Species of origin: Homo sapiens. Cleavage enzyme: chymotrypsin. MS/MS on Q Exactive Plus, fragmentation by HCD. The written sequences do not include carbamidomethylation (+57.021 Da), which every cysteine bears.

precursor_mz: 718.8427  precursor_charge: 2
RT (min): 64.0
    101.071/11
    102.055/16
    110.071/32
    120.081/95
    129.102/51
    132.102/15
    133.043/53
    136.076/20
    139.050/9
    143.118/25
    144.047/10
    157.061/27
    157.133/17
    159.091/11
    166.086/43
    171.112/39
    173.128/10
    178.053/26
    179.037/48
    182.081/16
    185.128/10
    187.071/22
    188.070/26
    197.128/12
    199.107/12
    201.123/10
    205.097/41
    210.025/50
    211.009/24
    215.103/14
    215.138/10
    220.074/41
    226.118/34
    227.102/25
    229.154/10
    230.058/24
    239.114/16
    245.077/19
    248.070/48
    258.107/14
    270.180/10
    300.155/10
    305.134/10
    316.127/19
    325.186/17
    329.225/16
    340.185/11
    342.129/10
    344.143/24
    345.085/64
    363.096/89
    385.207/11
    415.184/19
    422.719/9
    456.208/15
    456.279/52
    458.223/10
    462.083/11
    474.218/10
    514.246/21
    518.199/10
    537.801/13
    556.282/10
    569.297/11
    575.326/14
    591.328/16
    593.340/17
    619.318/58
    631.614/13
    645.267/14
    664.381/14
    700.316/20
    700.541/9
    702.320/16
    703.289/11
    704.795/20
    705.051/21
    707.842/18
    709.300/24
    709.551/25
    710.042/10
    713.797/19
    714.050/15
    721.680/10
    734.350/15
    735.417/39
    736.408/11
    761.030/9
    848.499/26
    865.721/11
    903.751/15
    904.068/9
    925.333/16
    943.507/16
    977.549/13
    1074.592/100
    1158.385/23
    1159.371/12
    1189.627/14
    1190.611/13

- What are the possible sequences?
  CSDPELAAHPQVL, 99%

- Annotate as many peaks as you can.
  132.102 -> y1, 456.279 -> y4, 593.340 -> y5, 664.381 -> y6, 735.417 -> y7, 848.499 -> y8, 977.549 -> y9, 1074.592 -> y10, 537.801 -> y10²⁺, 1189.627 -> y11, 248.070 -> b2, 363.096 -> b3, 230.058 -> b2-H2O, 345.085 -> b3-H2O, 133.043 -> a1, 220.074 -> a2, 325.186 -> int PQV, 340.185 -> int PEL, 342.129 -> int DPE, 385.207 -> int ELAA, 619.318 -> int PELAAH, 101.071 -> immonium Q, 102.055 -> immonium E, 110.071 -> immonium H

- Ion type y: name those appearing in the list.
  y1, y4, y5, y6, y7, y8, y9, y10 and y11.